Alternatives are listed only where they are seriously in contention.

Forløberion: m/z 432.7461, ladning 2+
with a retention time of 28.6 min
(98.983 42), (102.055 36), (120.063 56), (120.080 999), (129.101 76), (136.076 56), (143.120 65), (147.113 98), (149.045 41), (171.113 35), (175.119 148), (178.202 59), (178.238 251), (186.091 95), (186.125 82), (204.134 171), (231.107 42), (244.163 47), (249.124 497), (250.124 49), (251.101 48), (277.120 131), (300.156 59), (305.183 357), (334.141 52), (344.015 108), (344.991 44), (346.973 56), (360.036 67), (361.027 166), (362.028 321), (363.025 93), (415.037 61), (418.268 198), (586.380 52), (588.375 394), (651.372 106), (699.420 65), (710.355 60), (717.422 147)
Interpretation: FEGILTGK
Est. probability: 99%
Lower-ranked matches: n/a
Elemental formula: C40H65N9O12; Monoisotopic mass: 863.4753 Da; Error: +2.7 ppm; Explained intensity: 61%; Cleavages seen: 7 of 7; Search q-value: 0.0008; Neutral mass: 863.478 Da; Stretches of unproven order: none
Assigned peaks:
(98.983 42) (unknown), (102.055 36) (imm. E), (120.063 56) (unknown), (120.080 999) (imm. F), (129.101 76) (y1-H2O), (136.076 56) (unknown), (143.120 65) (GI-CO internal), (147.113 98) (y1), (149.045 41) (unknown), (171.113 35) (GI internal), (175.119 148) (unknown), (178.202 59) (unknown), (178.238 251) (unknown), (186.091 95) (unknown), (186.125 82) (y2-H2O), (204.134 171) (y2), (231.107 42) (unknown), (244.163 47) (unknown), (249.124 497) (a2), (250.124 49) (unknown), (251.101 48) (unknown), (277.120 131) (b2), (300.156 59) (EGI internal), (305.183 357) (y3), (334.141 52) (b3), (344.015 108) (unknown), (344.991 44) (unknown), (346.973 56) (unknown), (360.036 67) (unknown), (361.027 166) (unknown), (362.028 321) (unknown), (363.025 93) (unknown), (415.037 61) (unknown), (418.268 198) (y4), (586.380 52) (unknown), (588.375 394) (y6), (651.372 106) (unknown), (699.420 65) (unknown), (710.355 60) (unknown), (717.422 147) (y7)

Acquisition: Derived from Pyropia haitanensis. Protein cleavage by trypsin. These are HCD spectra acquired on Orbitrap Fusion Lumos.